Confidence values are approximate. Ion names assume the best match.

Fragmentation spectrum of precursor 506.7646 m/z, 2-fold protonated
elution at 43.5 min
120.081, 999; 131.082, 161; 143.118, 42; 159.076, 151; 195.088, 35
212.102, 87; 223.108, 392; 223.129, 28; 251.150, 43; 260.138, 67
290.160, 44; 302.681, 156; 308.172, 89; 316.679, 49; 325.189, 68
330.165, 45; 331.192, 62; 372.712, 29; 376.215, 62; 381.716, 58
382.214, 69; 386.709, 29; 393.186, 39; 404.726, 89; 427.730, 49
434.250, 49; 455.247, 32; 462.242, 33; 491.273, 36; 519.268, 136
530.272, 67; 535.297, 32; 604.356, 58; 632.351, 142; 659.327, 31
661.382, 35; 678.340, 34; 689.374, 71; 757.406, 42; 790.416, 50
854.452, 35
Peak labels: {"y2 +FG": 223.11, "y5 +HGL": 530.27, "y7 +NL": 757.41, "y8 +P": 854.45, "y8++": 427.73, "b2 +TG": 159.08, "b8": 790.42, "b7-H2O": 659.33, "b7-H2O++": 330.17, "b8-H2O++": 386.71, "a2": 131.08, "internal HG": 195.09, "internal PN": 212.10, "internal LH": 251.15, "internal LHG": 308.17, "internal PNL": 325.19, "internal PNLH": 462.24, "internal PNLHG": 519.27, "internal PNLHGL": 632.35, "imm(F)": 120.08}
Assignment: TGPNLHGLFG
Assignment confidence: 0.60
Runners-up: another sequence or form, probability 0.40
Neutral mass: 1011.515 Da

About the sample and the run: Sampled organism(s): Mus musculus. Experimental condition: material: kidney mitochondrial membranes; genotype: Ndufs4 knockout (-/-); health: Leigh syndrome model; time: age 4-5 weeks. Proteolytic enzyme: trypsin. Setup: Q Exactive HF, HCD.